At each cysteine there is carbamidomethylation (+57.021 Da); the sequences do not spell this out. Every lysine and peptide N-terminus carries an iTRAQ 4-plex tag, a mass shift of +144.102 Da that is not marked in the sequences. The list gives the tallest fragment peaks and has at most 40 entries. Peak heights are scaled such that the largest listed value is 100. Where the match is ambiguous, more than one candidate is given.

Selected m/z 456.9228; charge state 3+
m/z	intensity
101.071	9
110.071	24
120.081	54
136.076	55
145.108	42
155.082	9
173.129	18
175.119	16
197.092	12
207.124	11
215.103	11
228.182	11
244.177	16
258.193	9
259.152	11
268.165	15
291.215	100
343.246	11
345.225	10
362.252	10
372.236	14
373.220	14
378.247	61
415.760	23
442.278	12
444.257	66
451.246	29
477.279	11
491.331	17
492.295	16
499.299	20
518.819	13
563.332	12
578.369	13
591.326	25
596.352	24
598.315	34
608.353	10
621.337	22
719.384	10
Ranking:
1) YLAEVATGEK | strong
Chemical formula: C56[13C]6H101N13[15N]2O19
Monoisotopic mass: 1367.7540 Da
Explained intensity: 31%
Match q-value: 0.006
Organism: Mus musculus
Measured neutral mass: 1367.747 Da
Order not fixed by the main ion series: Y1-A3, V5-T7, G8-E9
Fragment matches:
136.076,immonium Y
145.108,tag ion
291.215,y1
451.246,precursor-NH3^3
477.279,y3
492.295,b3
621.337,b4

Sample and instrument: Organism(s): Mus musculus. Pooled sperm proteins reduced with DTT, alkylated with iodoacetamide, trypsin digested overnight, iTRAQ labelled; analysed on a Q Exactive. Protease: trypsin. The instrument used was Q Exactive.